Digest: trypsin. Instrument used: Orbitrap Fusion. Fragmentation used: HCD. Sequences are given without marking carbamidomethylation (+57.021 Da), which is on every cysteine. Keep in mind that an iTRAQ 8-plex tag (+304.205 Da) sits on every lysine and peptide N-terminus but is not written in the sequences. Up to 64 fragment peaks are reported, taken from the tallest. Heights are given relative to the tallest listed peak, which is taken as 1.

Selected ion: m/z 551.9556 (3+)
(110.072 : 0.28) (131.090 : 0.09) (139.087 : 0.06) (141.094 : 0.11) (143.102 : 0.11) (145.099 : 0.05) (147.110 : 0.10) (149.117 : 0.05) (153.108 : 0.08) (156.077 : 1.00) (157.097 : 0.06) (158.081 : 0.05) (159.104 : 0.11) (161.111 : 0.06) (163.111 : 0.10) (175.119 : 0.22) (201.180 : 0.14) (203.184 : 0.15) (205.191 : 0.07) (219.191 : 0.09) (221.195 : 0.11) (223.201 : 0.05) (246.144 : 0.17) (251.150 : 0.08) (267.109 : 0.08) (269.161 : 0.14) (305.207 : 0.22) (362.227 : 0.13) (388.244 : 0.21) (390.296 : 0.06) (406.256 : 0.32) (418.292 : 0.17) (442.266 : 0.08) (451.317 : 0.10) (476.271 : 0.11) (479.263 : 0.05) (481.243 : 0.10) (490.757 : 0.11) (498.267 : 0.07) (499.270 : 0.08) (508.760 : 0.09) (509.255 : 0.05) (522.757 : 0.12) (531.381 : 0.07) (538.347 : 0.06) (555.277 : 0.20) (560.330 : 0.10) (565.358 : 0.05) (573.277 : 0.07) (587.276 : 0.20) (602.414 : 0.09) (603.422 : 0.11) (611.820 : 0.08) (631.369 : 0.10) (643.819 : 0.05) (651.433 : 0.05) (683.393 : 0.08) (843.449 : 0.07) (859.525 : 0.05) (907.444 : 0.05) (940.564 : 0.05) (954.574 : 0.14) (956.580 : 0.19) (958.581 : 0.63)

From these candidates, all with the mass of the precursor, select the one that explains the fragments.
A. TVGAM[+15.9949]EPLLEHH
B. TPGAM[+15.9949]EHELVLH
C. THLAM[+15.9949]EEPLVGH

The peptide is TPGAM[+15.9949]EHELVLH (B).

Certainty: good, 95%
Peak assignments:
156.08  y1
269.16  y2
406.26  b1
560.33  b3
631.37  b4
907.44  b6
522.76  b7(2+)
587.28  b8(2+)
643.82  b9(2+)
251.15  y2-H2O
843.45  b6-CH4SO
110.07  immonium H